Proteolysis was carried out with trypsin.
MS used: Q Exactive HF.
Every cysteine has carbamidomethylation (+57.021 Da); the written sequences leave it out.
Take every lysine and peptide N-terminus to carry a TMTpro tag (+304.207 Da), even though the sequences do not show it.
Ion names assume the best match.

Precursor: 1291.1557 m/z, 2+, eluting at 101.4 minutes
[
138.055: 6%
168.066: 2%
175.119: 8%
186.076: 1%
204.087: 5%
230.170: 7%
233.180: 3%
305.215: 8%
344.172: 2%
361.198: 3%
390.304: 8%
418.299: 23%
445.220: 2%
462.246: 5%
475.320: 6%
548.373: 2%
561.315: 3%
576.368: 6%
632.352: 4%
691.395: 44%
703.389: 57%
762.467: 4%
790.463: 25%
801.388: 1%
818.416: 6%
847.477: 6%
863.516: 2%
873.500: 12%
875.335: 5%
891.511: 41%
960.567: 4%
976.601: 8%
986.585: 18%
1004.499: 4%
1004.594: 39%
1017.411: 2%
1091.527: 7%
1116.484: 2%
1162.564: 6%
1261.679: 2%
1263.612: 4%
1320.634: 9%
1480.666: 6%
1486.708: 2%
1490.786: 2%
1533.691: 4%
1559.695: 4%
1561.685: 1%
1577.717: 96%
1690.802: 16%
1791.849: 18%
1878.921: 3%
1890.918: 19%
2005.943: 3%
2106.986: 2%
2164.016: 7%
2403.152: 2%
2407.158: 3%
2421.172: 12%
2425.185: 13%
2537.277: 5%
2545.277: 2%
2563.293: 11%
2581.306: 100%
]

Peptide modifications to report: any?
None to report.

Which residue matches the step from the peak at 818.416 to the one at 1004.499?
The spacing comes out at 186.083. That corresponds to tryptophan (W), residue mass 186.079.

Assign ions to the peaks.
m/z 175.119: y1
m/z 361.198: y2
m/z 462.246: y3
m/z 561.315: y4
m/z 632.352: y5
m/z 703.389: y6
m/z 818.416: y7
m/z 1004.499: y8
m/z 1091.527: y9
m/z 1162.564: y10
m/z 1263.612: y11
m/z 1320.634: y12
m/z 1480.666: y13
m/z 1577.717: y14
m/z 1690.802: y15
m/z 1791.849: y16
m/z 1890.918: y17
m/z 2005.943: y18
m/z 2106.986: y19
m/z 2164.016: y20
m/z 418.299: b1
m/z 475.320: b2
m/z 576.368: b3
m/z 691.395: b4
m/z 790.463: b5
m/z 891.511: b6
m/z 1004.594: b7
m/z 1261.679: b9
m/z 1490.786: b12
m/z 1878.921: b15
m/z 344.172: y2-NH3
m/z 445.220: y3-NH3
m/z 801.388: y7-NH3
m/z 1559.695: y14-H2O
m/z 873.500: b6-H2O
m/z 986.585: b7-H2O
m/z 390.304: a1
m/z 548.373: a3
m/z 762.467: a5
m/z 863.516: a6
m/z 976.601: a7
m/z 2581.306: precursor
m/z 305.215: cleaved tag

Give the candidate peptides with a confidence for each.
LGTDVTLPCGTASWDAAVTWR
Confidence: confident, 99%
Runners-up: nothing close

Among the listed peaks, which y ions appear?
y1, y2, y3, y4, y5, y6, y7, y8, y9, y10, y11, y12, y13, y14, y15, y16, y17, y18, y19 and y20.

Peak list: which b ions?
b1, b2, b3, b4, b5, b6, b7, b9, b12 and b15.

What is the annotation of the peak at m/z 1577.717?
Ion: y14. m/z: 1577.717. Corresponds to the last 14 residues (PCGTASWDAAVTWR), charge 1+.

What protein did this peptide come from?
Ciliary neurotrophic factor receptor subunit alpha (Cntfr, Q08406), residues 38 to 58.